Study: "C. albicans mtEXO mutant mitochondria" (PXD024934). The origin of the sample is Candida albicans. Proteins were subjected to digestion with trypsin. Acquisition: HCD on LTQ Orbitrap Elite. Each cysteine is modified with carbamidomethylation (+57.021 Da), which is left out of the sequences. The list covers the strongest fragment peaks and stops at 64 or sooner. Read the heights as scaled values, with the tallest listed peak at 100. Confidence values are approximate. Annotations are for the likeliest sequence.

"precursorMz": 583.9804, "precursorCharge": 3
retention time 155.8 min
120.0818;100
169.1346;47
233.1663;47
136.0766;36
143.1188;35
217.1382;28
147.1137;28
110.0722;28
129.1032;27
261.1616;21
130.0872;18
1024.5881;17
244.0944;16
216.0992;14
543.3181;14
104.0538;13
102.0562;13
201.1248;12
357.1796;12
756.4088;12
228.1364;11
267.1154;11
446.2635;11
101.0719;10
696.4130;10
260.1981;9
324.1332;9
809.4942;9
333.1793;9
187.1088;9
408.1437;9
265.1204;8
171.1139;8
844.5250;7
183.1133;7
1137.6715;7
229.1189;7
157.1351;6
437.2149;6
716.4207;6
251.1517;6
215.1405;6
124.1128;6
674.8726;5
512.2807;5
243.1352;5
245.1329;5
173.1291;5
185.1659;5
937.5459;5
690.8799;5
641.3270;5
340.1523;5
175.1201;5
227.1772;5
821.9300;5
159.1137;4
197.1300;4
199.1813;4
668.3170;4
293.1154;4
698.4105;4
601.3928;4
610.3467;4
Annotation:
y1	147.1137
y4	512.2807
y5	641.3270
b2	171.1139
b4	357.1796
y1-18	129.1032
y1-17	130.0872
b4-17	340.1523
a2	143.1188
AN(deam)H internal	324.1332
IAN(deam)H internal	437.2149
imm(E)	102.0562
imm(H)	110.0722
imm(F)	120.0818
Possible peptides:
  GIAN(deam)HLIEFLEHEVK | 50%
Measured neutral mass: 1748.919 Da